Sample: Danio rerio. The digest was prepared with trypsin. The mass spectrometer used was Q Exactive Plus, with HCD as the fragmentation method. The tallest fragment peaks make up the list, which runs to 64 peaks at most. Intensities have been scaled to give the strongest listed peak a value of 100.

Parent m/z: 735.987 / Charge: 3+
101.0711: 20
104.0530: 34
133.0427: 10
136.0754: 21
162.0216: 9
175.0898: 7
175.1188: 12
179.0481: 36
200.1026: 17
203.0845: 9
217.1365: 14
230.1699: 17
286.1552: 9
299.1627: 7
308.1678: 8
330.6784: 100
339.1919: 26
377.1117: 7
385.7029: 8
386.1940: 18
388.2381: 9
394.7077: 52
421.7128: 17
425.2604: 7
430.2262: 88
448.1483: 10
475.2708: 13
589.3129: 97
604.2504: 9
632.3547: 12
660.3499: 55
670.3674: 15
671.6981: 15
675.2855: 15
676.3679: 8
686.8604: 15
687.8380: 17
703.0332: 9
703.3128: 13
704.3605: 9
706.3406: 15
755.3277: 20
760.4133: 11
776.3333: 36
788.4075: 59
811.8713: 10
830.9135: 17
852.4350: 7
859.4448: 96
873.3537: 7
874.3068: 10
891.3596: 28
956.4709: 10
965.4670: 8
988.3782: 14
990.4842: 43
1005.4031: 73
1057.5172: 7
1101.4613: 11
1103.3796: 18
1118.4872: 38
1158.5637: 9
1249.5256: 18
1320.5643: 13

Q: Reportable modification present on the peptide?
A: Yes. The peptide carries the following: a TMT 6/10/11-plex tag on the N-terminus, phosphorylation on S16 and carbamidomethylation on C18.

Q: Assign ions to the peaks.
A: [(101.07, "imm(Q)"), (104.05, "imm(M)"), (133.04, "imm(C(cam))"), (175.09, "AM-CO internal"), (179.05, "y1"), (200.10, "AQ internal"), (203.08, "AM internal"), (230.17, "intact tag"), (377.11, "y3-H3PO4"), (388.24, "b2"), (448.15, "y4-H3PO4"), (475.27, "b3"), (589.31, "b4"), (604.25, "y5-H3PO4"), (632.35, "a5"), (660.35, "b5"), (675.29, "y6-H3PO4"), (760.41, "a6"), (776.33, "y7-H3PO4"), (788.41, "b6"), (830.91, "b14++"), (859.44, "b7"), (874.31, "y7"), (891.36, "y8-H3PO4"), (965.47, "b17-H3PO4++"), (990.48, "b8"), (1005.40, "y9-H3PO4"), (1103.38, "y9"), (1118.49, "y10-H3PO4"), (1249.53, "y11-H3PO4"), (1320.56, "y12-H3PO4")]

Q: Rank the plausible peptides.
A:
1. [TMT6plex]-TGSNAQAMLNDTARAS[Phospho]EC[Carbamidomethyl]: 99%

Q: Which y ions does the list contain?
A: y1, y7 and y9.

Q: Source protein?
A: Phospholemman isoform X1 (fxyd3, A0AC58HGF2), residues 72 to 89.

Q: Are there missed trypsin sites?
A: Missed sites: 1, after R14.

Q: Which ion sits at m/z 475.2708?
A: You are looking at b3 at m/z 475.2708, which corresponds to the first 3 residues (TGS), charge 1+.